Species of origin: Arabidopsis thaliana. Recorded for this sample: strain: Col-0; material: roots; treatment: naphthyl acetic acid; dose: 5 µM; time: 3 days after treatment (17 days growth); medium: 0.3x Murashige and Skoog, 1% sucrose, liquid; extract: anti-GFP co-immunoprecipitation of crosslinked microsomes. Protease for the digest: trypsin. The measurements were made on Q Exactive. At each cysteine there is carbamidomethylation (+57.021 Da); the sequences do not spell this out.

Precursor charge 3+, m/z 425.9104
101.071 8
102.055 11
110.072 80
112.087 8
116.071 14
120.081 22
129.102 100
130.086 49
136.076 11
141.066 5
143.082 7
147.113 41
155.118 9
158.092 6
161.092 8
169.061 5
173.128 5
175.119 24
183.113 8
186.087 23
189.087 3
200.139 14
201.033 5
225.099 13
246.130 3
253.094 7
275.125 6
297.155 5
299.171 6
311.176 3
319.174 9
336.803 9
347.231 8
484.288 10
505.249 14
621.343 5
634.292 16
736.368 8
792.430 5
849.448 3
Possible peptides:
  KANLLDHHSIK | 99%
Mods: none
Error: -0.1 ppm
Explained intensity: 67%
Residues the ladder does not order: K1-A2, N3-L4, S9-I10
Peak annotations: 110.072 Imm-H, 129.102 y1-H2O, 130.086 y1-NH3, 147.113 y1, 158.092 AN-CO internal, 183.113 b2-NH3, 186.087 AN internal, 200.139 b2, 225.099 HS internal, 253.094 DH internal, 275.125 HH internal, 297.155 b3-NH3, 299.171 ANL internal, 311.176 y5++, 347.231 y3, 484.288 y4, 621.343 y5, 736.368 y6, 792.430 b7, 849.448 y7